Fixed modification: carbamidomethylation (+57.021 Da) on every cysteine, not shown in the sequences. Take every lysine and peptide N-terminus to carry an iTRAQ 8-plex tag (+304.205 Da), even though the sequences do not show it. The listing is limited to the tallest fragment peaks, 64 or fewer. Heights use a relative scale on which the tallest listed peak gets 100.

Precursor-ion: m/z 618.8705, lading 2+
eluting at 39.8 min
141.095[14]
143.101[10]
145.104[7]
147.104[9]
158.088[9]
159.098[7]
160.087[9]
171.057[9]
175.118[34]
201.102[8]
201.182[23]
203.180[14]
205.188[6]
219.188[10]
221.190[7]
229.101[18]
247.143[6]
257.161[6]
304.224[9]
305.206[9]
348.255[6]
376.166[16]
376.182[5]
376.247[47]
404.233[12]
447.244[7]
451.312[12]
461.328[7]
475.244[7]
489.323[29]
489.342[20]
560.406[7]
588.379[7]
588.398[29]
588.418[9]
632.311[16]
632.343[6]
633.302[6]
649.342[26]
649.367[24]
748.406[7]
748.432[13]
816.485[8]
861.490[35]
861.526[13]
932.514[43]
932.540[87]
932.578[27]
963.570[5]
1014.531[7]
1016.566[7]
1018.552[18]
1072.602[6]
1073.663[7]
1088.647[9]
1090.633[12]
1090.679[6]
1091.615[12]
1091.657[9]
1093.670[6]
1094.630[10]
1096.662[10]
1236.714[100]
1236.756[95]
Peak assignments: y(1) 175.118 | y(2)-NH3 257.161 | a(1) 348.255 | internal PMF 376.166 | b(1) 376.247 | y(3)-NH3 404.233 | a(2) 461.328 | b(2) 489.342 | a(3) 560.406 | b(3) 588.398 | y(5)-NH3 632.311 | y(5) 649.342 | y(6) 748.406 | b(5) 816.485 | y(7) 861.490 | b(6) 963.570
Best match: ALVPMFVR [0.99]
Modified residues: only the fixed ones
Calculated mass: 1235.7367 Da
Precursor error: -8.3 ppm
Bond coverage: 6 of 7
Protein's organism: Mus musculus

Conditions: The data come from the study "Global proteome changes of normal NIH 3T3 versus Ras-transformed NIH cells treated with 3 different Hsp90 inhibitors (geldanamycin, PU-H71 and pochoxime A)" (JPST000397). Sample from Mus musculus. The sample: material: cultured fibroblast cells; time: 24 h treatment; medium: DMEM with 10% fetal bovine serum; mixed in run: normal NIH-3T3 and Ras-transformed NIH-3T3 cells treated with vehicle (DMSO), geldanamycin, PU-H71 or pochoxime A. Proteins were subjected to digestion with trypsin. The instrument used was TripleTOF 5600.